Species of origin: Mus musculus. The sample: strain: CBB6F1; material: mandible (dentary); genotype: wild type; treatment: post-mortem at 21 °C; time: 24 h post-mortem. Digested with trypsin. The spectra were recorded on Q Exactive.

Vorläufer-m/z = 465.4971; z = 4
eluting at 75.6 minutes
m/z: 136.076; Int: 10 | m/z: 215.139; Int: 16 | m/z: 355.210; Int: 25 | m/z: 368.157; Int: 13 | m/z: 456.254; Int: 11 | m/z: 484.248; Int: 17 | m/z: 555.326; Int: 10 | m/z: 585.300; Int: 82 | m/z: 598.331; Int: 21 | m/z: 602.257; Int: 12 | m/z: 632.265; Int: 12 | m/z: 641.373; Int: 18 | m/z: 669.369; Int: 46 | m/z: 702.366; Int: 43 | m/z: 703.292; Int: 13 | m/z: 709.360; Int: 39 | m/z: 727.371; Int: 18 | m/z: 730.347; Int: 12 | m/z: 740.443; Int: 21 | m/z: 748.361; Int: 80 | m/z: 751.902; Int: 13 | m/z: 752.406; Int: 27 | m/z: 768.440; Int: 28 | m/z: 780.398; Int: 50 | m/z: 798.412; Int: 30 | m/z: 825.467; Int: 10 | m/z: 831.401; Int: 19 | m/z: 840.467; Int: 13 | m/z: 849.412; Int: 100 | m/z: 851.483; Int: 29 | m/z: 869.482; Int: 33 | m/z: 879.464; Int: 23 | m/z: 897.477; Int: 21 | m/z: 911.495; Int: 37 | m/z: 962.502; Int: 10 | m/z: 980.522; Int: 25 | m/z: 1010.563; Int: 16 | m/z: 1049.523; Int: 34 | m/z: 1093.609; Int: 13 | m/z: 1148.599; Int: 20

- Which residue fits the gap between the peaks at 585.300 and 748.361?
  Subtraction gives 163.061, which matches the residue mass of tyrosine (Y) (163.063).

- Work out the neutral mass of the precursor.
  Neutral mass: 1857.959 Da; formula: (m/z − 1.00728) × 4.

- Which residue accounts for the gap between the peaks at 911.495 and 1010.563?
  Delta = 99.068; match: valine (V) (residue mass 99.068).

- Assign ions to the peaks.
  136.076: Y immonium | 215.139: a2 | 355.210: y3 | 368.157: int. TEH | 456.254: int. IRDA | 484.248: y4 | 585.300: y5 | 702.366: y12^2+ | 730.347: y6-H2O | 748.361: y6 | 751.902: y13^2+ | 831.401: y7-H2O | 849.412: y7 | 911.495: b8 | 1010.563: b9 | 1093.609: b10-H2O

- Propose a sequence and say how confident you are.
  LENVIRDAVTYTEHAK
How sure: 99%